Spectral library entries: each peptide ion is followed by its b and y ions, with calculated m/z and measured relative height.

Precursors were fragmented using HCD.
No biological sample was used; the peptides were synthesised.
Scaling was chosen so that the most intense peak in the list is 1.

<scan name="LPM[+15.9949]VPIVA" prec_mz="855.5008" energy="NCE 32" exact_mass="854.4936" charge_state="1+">
<masses>211.144 358.180 399.260 457.248 498.329 554.301 742.417</masses>
<heights>0.09 0.57 0.92 1.00 0.14 0.07 0.22</heights>
<annotation>"b(2)" "b(3)" "y(4)" "b(4)" "y(5)" "b(5)" "y(7)"</annotation>
</scan>

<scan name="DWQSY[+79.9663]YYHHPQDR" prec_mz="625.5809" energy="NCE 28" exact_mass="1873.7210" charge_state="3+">
<masses>175.119 258.132 302.114 326.662 395.191 430.172 476.723 515.257 558.255 652.316 679.769 723.285 787.315 789.375 952.438</masses>
<heights>0.15 0.02 0.40 0.02 0.08 0.08 0.03 0.65 0.10 0.31 0.20 1.00 0.19 0.09 0.05</heights>
<annotation>"y(1)" "y(4)^2" "b(2)" "y(5)^2" "y(6)^2" "b(3)" "y(7)^2" "y(4)" "y(8)^2" "y(5)" "y(9)^2" "y(10)^2" "y(11)^2" "y(6)" "y(7)"</annotation>
</scan>

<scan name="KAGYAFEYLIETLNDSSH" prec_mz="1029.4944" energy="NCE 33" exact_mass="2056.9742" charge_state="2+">
<masses>156.077 200.139 243.109 257.161 330.141 420.224 445.168 491.261 522.263 559.211 638.330 672.295 693.851 767.372 773.342 902.385 930.436 1015.469 1043.520 1128.553 1156.604 1285.646 1291.616 1386.694 1420.659 1567.728</masses>
<heights>1.00 0.06 0.40 0.06 0.34 0.17 0.22 0.21 0.02 0.40 0.16 0.22 0.02 0.20 0.31 0.34 0.16 0.31 0.23 0.17 0.15 0.06 0.13 0.03 0.05 0.02</heights>
<annotation>"y(1)" "b(2)" "y(2)" "b(3)" "y(3)" "b(4)" "y(4)" "b(5)" "b(9)^2" "y(5)" "b(6)" "y(6)" "b(12)^2" "b(7)" "y(7)" "y(8)" "b(8)" "y(9)" "b(9)" "y(10)" "b(10)" "b(11)" "y(11)" "b(12)" "y(12)" "y(13)"</annotation>
</scan>